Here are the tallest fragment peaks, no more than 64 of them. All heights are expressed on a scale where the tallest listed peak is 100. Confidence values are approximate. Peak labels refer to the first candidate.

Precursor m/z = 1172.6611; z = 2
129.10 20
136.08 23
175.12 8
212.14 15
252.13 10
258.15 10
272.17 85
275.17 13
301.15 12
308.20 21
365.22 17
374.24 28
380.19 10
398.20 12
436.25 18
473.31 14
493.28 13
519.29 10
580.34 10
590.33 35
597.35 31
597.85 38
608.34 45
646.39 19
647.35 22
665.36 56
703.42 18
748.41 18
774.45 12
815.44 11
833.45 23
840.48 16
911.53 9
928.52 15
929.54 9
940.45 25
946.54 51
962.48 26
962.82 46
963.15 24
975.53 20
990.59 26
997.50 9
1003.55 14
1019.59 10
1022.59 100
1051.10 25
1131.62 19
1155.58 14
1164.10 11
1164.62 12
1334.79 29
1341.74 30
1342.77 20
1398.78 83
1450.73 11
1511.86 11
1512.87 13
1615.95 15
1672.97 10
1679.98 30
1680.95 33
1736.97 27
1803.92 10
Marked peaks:
  1022.59 y20 2+
  1398.78 y13
  665.36 b8
  946.54 b11
  608.34 b7
  590.33 b7-H2O
  1341.74 y12
  374.24 y3
  1736.97 y17
  990.59 y20-CH4SO 2+
  1051.10 y21 2+
  833.45 b10
  647.35 b8-H2O
  308.20 internal PPL
  975.53 y8
  129.10 y1-H2O
  1131.62 y10
  748.41 y6
  436.25 internal PLGPA
  365.22 internal GPPL
  840.48 y16 2+
  1615.95 y16-CH4SO
  928.52 b11-H2O
  473.31 y4
  1003.55 b12
  275.17 y2
  1512.87 y14 13C
  398.20 b5
  301.15 b4
  815.44 b10-H2O
  1511.86 y14
  1672.97 y17-CH4SO
  258.15 y2-NH3
  580.34 a7
  380.19 b5-H2O
  252.13 internal GPP
First choice: ATAGPPLGPAIGPLGVNIM[Oxidation]QVVQK - confident, 99%
Formula: C105H178N28O30S; Theoretical neutral mass: 2343.2984 Da; Cleavages seen: 14 of 23; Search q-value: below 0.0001; Protein match: Large ribosomal subunit protein uL11 (rpl11, P62445); Residues: 15-38; Protein's organism: Methanococcus maripaludis; Residues the ladder does not order: A1-A3, P6-L7, P9-A10, P13-L14, G15-V16, N17-I18, M19-Q20, Q23-K24

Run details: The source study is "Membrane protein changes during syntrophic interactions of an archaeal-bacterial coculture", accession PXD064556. Species listed for the study: Nitratidesulfovibrio vulgaris str. Hildenborough and Methanococcus maripaludis S2. Recorded for this sample: treatment: monoculture; material: whole cells; medium: CCMA medium, anaerobic, 37 °C; time: stationary phase. The digest was prepared with trypsin. Instrument: Orbitrap Exploris 480, HCD.